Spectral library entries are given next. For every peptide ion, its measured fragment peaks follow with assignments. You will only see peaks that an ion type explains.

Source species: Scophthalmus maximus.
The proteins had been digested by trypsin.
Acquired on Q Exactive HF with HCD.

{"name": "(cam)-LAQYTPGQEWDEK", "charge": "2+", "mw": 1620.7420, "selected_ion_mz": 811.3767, "peakList": [[129.1022, 54, "y1-H2O"], [130.0863, 26, "y1-NH3"], [136.0757, 32, "imm Y"], [143.1178, 816, "a1"], [147.1128, 68, "y1"], [200.1028, 38, "int AQ"], [214.1551, 562, "a2"], [242.1498, 408, "b2"], [258.1456, 28, "y2-H2O"], [264.1358, 50, "int QY-CO"], [276.1551, 49, "y2"], [292.1292, 73, "int QY"], [370.2085, 387, "b3"], [375.1647, 60, "int QYT-H2O"], [391.1788, 40, "y3"], [393.1771, 62, "int QYT"], [412.1824, 44, "int PGQE"], [494.7239, 63, "y8 2+"], [533.2703, 106, "b4"], [577.2617, 109, "y4"], [598.2598, 31, "int PGQEW"], [616.3105, 55, "b5-H2O"], [634.3193, 29, "b5"], [681.8057, 68, "y11-H2O 2+"], [706.3000, 65, "y5"], [713.2847, 109, "int PGQEWD"], [816.3515, 24, "y6-H2O"], [891.3851, 89, "y7"], [970.4265, 51, "y8-H2O"], [988.4369, 1000, "y8"], [1071.4661, 31, "y9-H2O"], [1089.4836, 344, "y9"], [1234.5479, 49, "y10-H2O"], [1235.5240, 26, "y10-NH3"], [1252.5477, 304, "y10"], [1362.6028, 56, "y11-H2O"], [1363.5895, 202, "y11-NH3"], [1380.6116, 189, "y11"], [1451.6553, 95, "y12"]]}
Certainty: 85%

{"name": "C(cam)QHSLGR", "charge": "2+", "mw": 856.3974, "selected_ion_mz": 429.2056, "peakList": [[110.0713, 282, "imm H"], [112.0867, 35, "imm R-NH3"], [133.0429, 235, "a1"], [158.0918, 32, "y1-NH3"], [175.1194, 96, "y1"], [215.1134, 29, "y2-NH3"], [225.0977, 41, "int HS"], [232.1404, 120, "y2"], [271.0857, 46, "b2-H2O"], [272.0685, 79, "b2-NH3"], [276.1566, 80, "y5-H2O 2+"], [285.1611, 420, "y5 2+"], [289.0972, 159, "b2"], [338.1841, 28, "int HSL"], [340.1843, 134, "y6-H2O 2+"], [340.6790, 158, "y6-NH3 2+"], [345.2253, 146, "y3"], [349.1889, 30, "y6 2+"], [408.1415, 34, "b3-H2O"], [409.1284, 32, "b3-NH3"], [420.2010, 258, "precursor-H2O 2+"], [420.6943, 448, "precursor-NH3 2+"], [426.1566, 112, "b3"], [432.2564, 577, "y4"], [513.1805, 34, "b4"], [551.2993, 31, "y5-H2O"], [552.2939, 29, "y5-NH3"], [569.3151, 1000, "y5"], [680.3491, 91, "y6-NH3"], [697.3722, 65, "y6"]]}
Certainty: 99%

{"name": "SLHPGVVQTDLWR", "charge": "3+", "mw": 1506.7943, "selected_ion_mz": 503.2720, "peakList": [[110.0713, 317, "imm H"], [155.0813, 76, "int PG"], [158.0929, 33, "y1-NH3"], [159.0915, 66, "imm W"], [173.1284, 79, "a2"], [175.1191, 171, "y1"], [201.1242, 42, "b2"], [217.0824, 26, "int TD"], [228.1349, 65, "int VQ"], [235.1189, 35, "int HP"], [254.1504, 83, "int PGV"], [320.1723, 92, "b3-H2O"], [338.1826, 424, "b3"], [344.1713, 41, "y2-NH3"], [345.6984, 70, "b7 2+"], [353.2195, 45, "int PGVV"], [361.1983, 231, "y2"], [391.2083, 51, "int HPGV"], [400.7066, 150, "y6-H2O 2+"], [450.2416, 30, "y7-H2O 2+"], [474.2828, 359, "y3"], [481.2811, 26, "int PGVVQ"], [492.2585, 127, "b5"], [563.3304, 152, "a6"], [576.8126, 75, "y10-H2O 2+"], [589.3091, 370, "y4"], [591.3245, 974, "b6"], [690.3660, 1000, "y5"], [800.4044, 151, "y6-H2O"], [801.3918, 370, "y6-NH3"], [818.4216, 373, "y6"], [899.4755, 30, "y7-H2O"], [900.4688, 30, "y7-NH3"], [1055.5714, 26, "y9-H2O"]]}
Certainty: 99%

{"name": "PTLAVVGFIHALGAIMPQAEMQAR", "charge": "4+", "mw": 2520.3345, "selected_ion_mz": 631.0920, "peakList": [[171.1134, 93, "a2"], [175.1193, 94, "y1"], [181.0975, 74, "b2-H2O"], [198.1235, 113, "int PQ-CO"], [199.1069, 168, "b2"], [226.1183, 366, "int PQ"], [294.1822, 147, "b3-H2O"], [297.1565, 156, "int PQA"], [374.2174, 75, "y3"], [383.2280, 266, "b4"], [408.1954, 103, "y7-H2O 2+"], [457.2162, 315, "y8-NH3 2+"], [465.7259, 1000, "y8 2+"], [482.3003, 224, "b5"], [505.2538, 175, "y4"], [553.8219, 155, "b11 2+"], [581.3600, 83, "b6"], [634.2960, 319, "y5"], [638.3842, 83, "b7"], [638.8730, 431, "b13 2+"], [674.3908, 632, "b14 2+"], [705.3333, 917, "y6"], [730.9392, 188, "b15 2+"], [816.3640, 183, "y7-NH3"], [833.3904, 339, "y7"], [930.4438, 923, "y8"], [1347.7847, 169, "b14"], [1460.8705, 98, "b15"]]}
Certainty: 99%